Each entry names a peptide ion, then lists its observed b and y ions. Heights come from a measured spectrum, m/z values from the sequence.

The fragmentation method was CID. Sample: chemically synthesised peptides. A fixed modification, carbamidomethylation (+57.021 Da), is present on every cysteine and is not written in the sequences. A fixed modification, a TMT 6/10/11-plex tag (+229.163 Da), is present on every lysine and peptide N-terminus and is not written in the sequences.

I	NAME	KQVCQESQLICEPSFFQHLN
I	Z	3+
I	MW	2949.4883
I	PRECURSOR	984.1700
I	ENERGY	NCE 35
peak	m/z	rel. int.	Annotation
1	358.247	1	b2 2+
2	383.204	5	y3
3	407.781	2	b3 2+
4	487.797	19	b4 2+
5	511.262	2	y4
6	551.826	7	b5 2+
7	587.428	4	b1
8	616.347	20	b6 2+
9	658.331	4	y5
10	659.863	12	b7 2+
11	696.324	2	y11 2+
12	715.487	14	b2
13	723.892	70	b8 2+
14	752.866	1	y12 2+
15	780.434	96	b9 2+
16	805.399	5	y6
17	814.555	6	b3
18	816.896	2	y13 2+
19	836.976	100	b10 2+
20	860.412	2	y14 2+
21	892.431	3	y7
22	916.992	40	b11 2+
23	924.933	4	y15 2+
24	974.586	1	b4
25	989.484	15	y8
26	1030.039	5	b13 2+
27	1068.978	1	y17 2+
28	1073.555	11	b14 2+
29	1102.644	5	b5
30	1118.526	8	y9
31	1147.090	14	b15 2+
32	1182.541	2	y19 2+
33	1220.624	20	b16 2+
34	1231.687	8	b6
35	1278.557	27	y10
36	1284.653	43	b17 2+
37	1318.719	4	b7
38	1353.183	1	b18 2+
39	1391.641	15	y11
40	1446.777	5	b8
41	1504.725	4	y12
42	1559.862	5	b9
43	1672.946	6	b10
44	1719.816	2	y14
45	1962.019	2	b12

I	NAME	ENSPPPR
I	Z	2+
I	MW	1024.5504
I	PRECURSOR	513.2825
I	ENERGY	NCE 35
peak	m/z	rel. int.	Annotation
1	175.119	16	y1
2	272.172	14	y2
3	334.180	1	y6 2+
4	359.213	30	b1
5	369.224	11	y3
6	466.277	81	y4
7	473.256	49	b2
8	553.309	19	y5
9	560.288	100	b3
10	657.341	12	b4
11	667.352	37	y6
12	754.393	7	b5
13	851.446	8	b6

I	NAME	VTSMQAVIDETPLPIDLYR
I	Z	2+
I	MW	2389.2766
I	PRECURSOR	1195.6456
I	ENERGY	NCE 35
peak	m/z	rel. int.	Annotation
1	430.286	9	b2
2	451.266	43	y3
3	517.318	21	b3
4	566.293	10	y4
5	648.359	18	b4
6	666.346	1	y11 2+
7	776.430	100	y6
8	847.455	39	b6
9	871.970	1	y15 2+
10	889.514	8	y7
11	946.523	56	b7
12	986.567	86	y8
13	1059.607	36	b8
14	1087.615	65	y9
15	1174.634	84	b9
16	1216.657	32	y10
17	1303.677	40	b10
18	1331.684	43	y11
19	1404.724	43	b11
20	1444.768	43	y12
21	1501.777	1	b12
22	1543.837	28	y13
23	1614.861	49	b13
24	1742.932	11	y15
25	1824.998	4	b15
26	1873.973	5	y16
27	1940.025	16	b16
28	1961.005	9	y17

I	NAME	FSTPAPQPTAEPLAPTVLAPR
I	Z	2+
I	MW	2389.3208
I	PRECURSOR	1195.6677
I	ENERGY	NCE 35
peak	m/z	rel. int.	Annotation
1	343.209	1	y3
2	377.239	10	b1
3	456.293	4	y4
4	464.271	17	b2
5	555.361	3	y5
6	565.318	38	b3
7	582.343	1	y11 2+
8	617.861	5	y12 2+
9	656.409	3	y6
10	662.371	4	b4
11	716.912	7	y14 2+
12	733.408	62	b5
13	753.462	45	y7
14	780.941	1	y15 2+
15	824.499	14	y8
16	829.467	13	y16 2+
17	830.461	3	b6
18	864.986	6	y17 2+
19	913.512	14	y18 2+
20	937.583	1	y9
21	958.520	44	b7
22	964.036	5	y19 2+
23	1007.552	5	y20 2+
24	1034.636	94	y10
25	1055.572	3	b8
26	1156.620	16	b9
27	1163.678	72	y11
28	1227.657	10	b10
29	1234.715	13	y12
30	1335.763	5	y13
31	1356.700	58	b11
32	1432.816	88	y14
33	1453.752	2	b12
34	1560.874	5	y15
35	1566.837	15	b13
36	1637.874	31	b14
37	1657.927	100	y16
38	1728.964	7	y17
39	1826.017	58	y18
40	1927.065	8	y19
41	1935.042	1	b17

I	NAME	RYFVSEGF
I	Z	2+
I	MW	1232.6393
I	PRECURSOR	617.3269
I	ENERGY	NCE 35
peak	m/z	rel. int.	Annotation
1	223.108	7	y2
2	352.150	1	y3
3	386.271	6	b1
4	398.239	7	b4 2+
5	439.182	4	y4
6	441.755	14	b5 2+
7	506.277	75	b6 2+
8	534.787	100	b7 2+
9	538.251	73	y5
10	549.335	3	b2
11	696.403	4	b3
12	795.471	12	b4
13	848.383	3	y7
14	882.503	4	b5
15	1011.546	7	b6
16	1068.568	6	b7